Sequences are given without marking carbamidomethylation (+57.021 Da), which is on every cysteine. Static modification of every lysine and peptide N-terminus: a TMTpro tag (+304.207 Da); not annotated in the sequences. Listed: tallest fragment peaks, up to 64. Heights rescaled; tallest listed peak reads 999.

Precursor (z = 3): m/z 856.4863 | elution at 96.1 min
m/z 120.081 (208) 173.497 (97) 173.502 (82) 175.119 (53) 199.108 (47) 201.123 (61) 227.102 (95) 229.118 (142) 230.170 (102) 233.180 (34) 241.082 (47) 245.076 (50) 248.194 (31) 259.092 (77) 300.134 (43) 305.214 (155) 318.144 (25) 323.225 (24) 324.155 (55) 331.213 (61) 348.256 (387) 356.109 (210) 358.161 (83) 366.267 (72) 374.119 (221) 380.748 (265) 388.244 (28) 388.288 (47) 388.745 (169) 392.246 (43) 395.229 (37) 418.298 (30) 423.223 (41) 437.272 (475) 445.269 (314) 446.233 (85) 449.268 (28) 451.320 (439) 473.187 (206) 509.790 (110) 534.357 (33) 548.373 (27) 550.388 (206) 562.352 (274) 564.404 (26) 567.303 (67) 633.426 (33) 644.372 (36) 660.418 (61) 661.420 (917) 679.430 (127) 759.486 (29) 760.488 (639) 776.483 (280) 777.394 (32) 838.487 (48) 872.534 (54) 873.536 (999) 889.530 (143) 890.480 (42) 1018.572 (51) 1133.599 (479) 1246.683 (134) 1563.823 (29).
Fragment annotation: [(451.32, "y1 +K"), (550.39, "y2 +V"), (679.43, "y3 +E"), (776.48, "y4 +P"), (388.75, "y4^2+"), (873.54, "y5 +P"), (437.27, "y5^2+"), (392.25, "b1 +S"), (449.27, "b2 +G"), (562.35, "b3 +L"), (661.42, "b4 +V"), (760.49, "b5 +V"), (889.53, "b6 +E"), (1018.57, "b7 +E"), (1133.60, "b8 +D"), (1246.68, "b9 +L"), (331.21, "y3-H2O^2+"), (1563.82, "b12-H2O"), (534.36, "a3"), (633.43, "a4"), (199.11, "internal PE-CO"), (201.12, "internal VE-CO"), (227.10, "internal PE"), (229.12, "internal VE"), (241.08, "internal EE-H2O"), (245.08, "internal ED"), (259.09, "internal EE"), (324.16, "internal PPE"), (356.11, "internal EED-H2O"), (358.16, "internal VEE"), (374.12, "internal EED"), (423.22, "internal PPEV"), (473.19, "internal VEED"), (120.08, "immonium F"), (305.21, "cleaved tag")]
Hits:
- SGLVVEEDLFSTLPPEVK (confidence 99%)
Elemental formula: C105[13C]14H193N21[15N]4O36; Calculated monoisotopic mass: 2566.4391 Da; Backbone bonds with an ion: 14 of 17; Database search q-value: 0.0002; Protein: Volume-regulated anion channel subunit LRRC8A (Lrrc8a, Q4V8I7); Position in protein: 782-799; Order not shown by the fragments: F10-L13

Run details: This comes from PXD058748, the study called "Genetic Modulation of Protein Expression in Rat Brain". Source organism: Rattus norvegicus. Sample details: material: whole brain. Proteins were proteolysed with trypsin. Acquisition details: instrument Orbitrap Fusion, fragmentation HCD.